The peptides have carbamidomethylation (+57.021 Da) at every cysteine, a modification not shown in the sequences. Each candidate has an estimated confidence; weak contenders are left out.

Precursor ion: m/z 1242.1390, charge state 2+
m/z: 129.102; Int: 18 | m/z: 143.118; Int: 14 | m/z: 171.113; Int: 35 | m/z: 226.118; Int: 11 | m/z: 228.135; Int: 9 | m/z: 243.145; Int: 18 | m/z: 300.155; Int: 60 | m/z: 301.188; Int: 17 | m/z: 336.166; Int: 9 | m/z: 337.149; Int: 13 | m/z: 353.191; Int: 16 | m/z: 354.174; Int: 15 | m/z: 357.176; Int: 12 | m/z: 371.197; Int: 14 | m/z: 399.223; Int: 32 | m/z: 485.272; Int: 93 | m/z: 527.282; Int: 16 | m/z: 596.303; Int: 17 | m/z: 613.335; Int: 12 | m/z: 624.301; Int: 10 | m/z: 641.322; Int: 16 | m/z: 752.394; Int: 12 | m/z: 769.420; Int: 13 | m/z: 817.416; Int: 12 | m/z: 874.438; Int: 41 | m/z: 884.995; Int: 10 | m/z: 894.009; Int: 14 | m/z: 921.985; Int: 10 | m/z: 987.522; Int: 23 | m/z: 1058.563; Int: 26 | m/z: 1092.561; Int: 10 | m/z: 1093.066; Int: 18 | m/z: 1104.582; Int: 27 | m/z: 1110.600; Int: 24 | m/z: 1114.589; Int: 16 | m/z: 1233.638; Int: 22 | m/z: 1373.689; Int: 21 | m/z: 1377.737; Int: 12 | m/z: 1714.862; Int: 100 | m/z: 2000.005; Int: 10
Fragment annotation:
301.19	y3 +GPK
485.27	y5 +PS
613.34	y6 +Q
817.42	y8 +GF
874.44	y9 +G
987.52	y10 +L
1058.56	y11 +A
1373.69	y13 +EW
1714.86	y16 +PMI
921.99	y17++ +K
1092.56	y20++ +VQN
171.11	b2 +AV
300.16	b3 +E
399.22	b4 +V
527.28	b5 +Q
641.32	b6 +N
769.42	b7 +K
1110.60	b10 +PMI
129.10	y1-H2O
371.20	y4-NH3
596.30	y6-NH3
624.30	b6-NH3
752.39	b7-NH3
143.12	a2
1233.64	prec-NH3++
226.12	QP internal
228.14	VQ internal
243.15	NK internal
357.18	EVQ internal
1093.07	y20++ M+1
Best hit: AVEVQNKPMIEWALGGFQPSGPK
How sure: 0.99
Mods: none | Formula: C113H175N29O32S | Theoretical neutral mass: 2482.2679 Da | Precursor mass error: -1.8 ppm | Explained intensity: 84% | Bond coverage: 14 of 22 | Taxon: Homo sapiens | Neutral mass: 2482.263 Da

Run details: Species of origin: Homo sapiens. Digest: trypsin. Frag. method: HCD.